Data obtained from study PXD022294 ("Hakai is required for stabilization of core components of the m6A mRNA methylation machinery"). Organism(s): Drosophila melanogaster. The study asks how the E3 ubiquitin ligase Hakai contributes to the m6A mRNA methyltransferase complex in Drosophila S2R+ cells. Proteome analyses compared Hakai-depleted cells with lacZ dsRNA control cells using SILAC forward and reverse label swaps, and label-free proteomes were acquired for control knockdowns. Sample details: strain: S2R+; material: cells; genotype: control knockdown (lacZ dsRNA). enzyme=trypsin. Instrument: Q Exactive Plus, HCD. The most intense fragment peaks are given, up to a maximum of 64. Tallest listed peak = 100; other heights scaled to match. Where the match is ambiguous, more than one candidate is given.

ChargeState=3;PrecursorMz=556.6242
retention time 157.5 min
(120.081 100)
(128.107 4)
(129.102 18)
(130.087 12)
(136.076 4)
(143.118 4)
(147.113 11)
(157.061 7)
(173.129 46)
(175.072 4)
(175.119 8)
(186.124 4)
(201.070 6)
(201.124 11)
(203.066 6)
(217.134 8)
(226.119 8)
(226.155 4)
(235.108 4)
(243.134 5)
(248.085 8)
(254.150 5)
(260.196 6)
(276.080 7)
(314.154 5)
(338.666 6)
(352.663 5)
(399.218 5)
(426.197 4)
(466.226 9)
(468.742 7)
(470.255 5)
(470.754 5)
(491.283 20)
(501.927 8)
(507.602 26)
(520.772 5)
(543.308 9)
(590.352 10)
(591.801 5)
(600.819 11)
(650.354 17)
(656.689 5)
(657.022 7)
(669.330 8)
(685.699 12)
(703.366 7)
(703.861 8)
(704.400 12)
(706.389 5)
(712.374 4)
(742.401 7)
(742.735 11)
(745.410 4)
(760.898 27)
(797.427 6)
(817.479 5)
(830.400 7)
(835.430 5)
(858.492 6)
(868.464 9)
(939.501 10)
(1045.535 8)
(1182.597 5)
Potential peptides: {"FPQLHC[Nethylmaleimide]LNVGSSIK": "almost certain, 99%"}
Modified residues: N-ethylmaleimide on C6; Precursor mass error: +0.4 ppm; Intensity explained: 46%; Cleavages seen: 10 of 13; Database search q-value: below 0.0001
Explained peaks:
- 120.081: immonium F
- 129.102: y1-H2O+
- 130.087: y1-NH3+
- 147.113: y1+
- 217.134: a2+
- 260.196: y2+
- 426.197: b6++
- 491.283: y5+
- 507.602: y13+++
- 590.352: y6+
- 591.801: y10++
- 703.366: y12-H2O++
- 703.861: y12-NH3++
- 704.400: y7+
- 712.374: y12++
- 760.898: y13++
- 817.479: y8+
- 1045.535: y9+
- 1182.597: y10+
Likely co-fragmented peptide: TVSDFGISPDRVIFSNVAAKEEHVR/5 at m/z 555.49, with y1+ 175.119, b2+ 201.124, y5+ 669.330, y6+ 797.427, y7+ 868.464, y8+ 939.501